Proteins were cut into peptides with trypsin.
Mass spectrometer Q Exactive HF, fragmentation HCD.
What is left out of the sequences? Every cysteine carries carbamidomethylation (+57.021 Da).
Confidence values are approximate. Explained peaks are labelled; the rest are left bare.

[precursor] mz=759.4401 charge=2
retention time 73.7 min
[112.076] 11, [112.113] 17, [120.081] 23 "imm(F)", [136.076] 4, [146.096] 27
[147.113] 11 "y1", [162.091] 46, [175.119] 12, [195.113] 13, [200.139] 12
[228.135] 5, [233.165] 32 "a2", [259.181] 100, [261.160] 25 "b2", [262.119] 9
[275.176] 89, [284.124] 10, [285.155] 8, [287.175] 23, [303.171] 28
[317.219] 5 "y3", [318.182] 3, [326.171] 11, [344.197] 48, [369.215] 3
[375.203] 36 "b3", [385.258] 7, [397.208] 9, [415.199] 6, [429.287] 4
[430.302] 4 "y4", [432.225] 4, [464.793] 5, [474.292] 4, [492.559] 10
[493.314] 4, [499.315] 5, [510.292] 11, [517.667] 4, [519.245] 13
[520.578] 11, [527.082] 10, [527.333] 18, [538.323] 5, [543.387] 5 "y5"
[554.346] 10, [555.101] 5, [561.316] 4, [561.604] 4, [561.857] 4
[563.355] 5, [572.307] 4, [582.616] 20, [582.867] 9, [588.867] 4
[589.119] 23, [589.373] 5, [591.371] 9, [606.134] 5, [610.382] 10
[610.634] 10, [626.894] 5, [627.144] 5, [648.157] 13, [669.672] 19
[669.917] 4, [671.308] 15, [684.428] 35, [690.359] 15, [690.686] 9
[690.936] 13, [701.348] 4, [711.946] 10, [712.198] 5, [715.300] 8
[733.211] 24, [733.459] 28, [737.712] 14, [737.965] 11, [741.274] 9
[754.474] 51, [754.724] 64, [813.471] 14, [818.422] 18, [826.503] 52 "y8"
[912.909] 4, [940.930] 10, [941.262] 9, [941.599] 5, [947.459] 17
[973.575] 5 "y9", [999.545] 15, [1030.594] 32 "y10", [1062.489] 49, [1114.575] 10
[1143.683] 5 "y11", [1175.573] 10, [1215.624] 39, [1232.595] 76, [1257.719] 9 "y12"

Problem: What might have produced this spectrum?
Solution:
* LFNLGFPADLLLGK: near certain

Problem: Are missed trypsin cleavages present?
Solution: None were missed.